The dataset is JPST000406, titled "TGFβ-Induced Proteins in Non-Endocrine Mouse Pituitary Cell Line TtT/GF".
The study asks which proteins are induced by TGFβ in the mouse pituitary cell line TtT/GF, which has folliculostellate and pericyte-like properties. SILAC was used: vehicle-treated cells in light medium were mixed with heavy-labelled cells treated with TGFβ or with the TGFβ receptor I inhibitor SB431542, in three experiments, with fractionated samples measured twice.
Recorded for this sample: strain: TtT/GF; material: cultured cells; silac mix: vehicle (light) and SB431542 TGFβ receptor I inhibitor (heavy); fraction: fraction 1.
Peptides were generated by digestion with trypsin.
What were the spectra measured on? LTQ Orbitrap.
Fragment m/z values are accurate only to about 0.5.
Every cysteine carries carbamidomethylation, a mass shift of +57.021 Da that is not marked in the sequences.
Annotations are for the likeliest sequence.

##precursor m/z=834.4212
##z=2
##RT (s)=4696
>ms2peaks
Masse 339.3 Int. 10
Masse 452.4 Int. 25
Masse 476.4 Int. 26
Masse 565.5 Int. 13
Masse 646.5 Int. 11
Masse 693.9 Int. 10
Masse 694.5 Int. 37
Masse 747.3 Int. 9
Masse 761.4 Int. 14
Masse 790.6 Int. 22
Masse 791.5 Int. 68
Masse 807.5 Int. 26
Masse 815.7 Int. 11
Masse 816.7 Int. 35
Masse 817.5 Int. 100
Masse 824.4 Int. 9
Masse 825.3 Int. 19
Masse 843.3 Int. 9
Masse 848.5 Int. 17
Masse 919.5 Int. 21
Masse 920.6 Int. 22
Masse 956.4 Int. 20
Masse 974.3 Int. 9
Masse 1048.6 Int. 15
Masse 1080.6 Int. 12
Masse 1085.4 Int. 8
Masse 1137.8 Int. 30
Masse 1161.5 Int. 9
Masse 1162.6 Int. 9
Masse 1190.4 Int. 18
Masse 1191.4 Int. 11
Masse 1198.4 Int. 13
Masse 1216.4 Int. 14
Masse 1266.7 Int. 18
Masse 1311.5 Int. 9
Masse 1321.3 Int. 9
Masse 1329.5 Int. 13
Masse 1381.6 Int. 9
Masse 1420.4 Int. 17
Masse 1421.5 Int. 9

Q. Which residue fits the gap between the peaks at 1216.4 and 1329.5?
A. The two peaks differ by 113.1; this matches leucine or isoleucine (L/I), residue mass 113.1.

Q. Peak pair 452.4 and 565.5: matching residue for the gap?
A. Peak-to-peak difference 113.1; matches leucine or isoleucine (L/I), residue mass 113.1.

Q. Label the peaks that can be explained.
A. 339.3 (y3), 452.4 (y4), 565.5 (y5), 694.5 (y6), 807.5 (y7), 920.6 (y8), 1080.6 (y9), 1137.8 (y10), 1266.7 (y11), 1381.6 (y12), 974.3 (b10), 1216.4 (b12), 1329.5 (b13), 790.6 (y7-NH3), 843.3 (b9-H2O), 956.4 (b10-H2O), 1085.4 (b11-H2O), 1198.4 (b12-H2O), 825.3 (precursor-H2O++)

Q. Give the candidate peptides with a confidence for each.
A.
* GAGTDEGCLIEILASR[Label:13C(6)] (99%)

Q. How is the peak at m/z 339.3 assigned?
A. m/z 339.3 is labelled y3, which refers to the last 3 residues (ASR), charge 1+.